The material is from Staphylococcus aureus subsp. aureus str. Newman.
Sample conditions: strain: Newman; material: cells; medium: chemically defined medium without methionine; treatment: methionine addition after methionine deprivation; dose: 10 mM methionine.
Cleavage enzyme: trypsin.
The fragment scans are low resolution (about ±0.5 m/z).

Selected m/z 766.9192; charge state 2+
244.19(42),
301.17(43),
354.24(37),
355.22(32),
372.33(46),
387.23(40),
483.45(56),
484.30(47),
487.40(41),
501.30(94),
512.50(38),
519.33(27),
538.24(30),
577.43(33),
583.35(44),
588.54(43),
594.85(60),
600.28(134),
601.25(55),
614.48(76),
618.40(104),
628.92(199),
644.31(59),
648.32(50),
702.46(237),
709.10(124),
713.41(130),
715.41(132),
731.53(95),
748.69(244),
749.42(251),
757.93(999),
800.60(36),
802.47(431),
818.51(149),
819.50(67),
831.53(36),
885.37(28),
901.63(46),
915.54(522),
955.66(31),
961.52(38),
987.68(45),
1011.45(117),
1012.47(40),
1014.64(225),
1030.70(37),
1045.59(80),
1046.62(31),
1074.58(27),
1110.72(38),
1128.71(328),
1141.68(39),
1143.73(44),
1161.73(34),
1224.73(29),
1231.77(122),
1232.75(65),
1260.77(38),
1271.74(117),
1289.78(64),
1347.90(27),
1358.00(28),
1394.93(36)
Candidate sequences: {"EFKNVLSTLEQPK": 0.99}
Mods: none
Chemical formula: C69H113N17O22
Calculated monoisotopic mass: 1531.8246 Da
Mass error: -0.5 ppm
Bonds covered: 10 of 12
Protein match: Large ribosomal subunit protein uL4 (rplD, A6QJ91)
Neutral mass: 1531.824 Da
Order not fixed by the main ion series: L9-E10, P12-K13
Peak labels:
757.93,parent-H2O 2+
915.54,y8
802.47,y7
1128.71,y10
702.46,y12 2+
1014.64,y9
628.92,y11 2+
818.51,b7
600.28,b5-H2O
715.41,y6
713.41,b6-H2O
1271.74,b11-H2O
618.40,b5
731.53,b6
501.30,y4 or b4-H2O
614.48,y5
819.50,b7 isotope
1289.78,b11
601.25,b5-H2O isotope
901.63,b8-H2O
372.33,y3
1143.73,b10-H2O
244.19,y2
387.23,b3-H2O
1110.72,y10-H2O
354.24,y3-H2O
800.60,b7-H2O
1161.73,b10
519.33,b4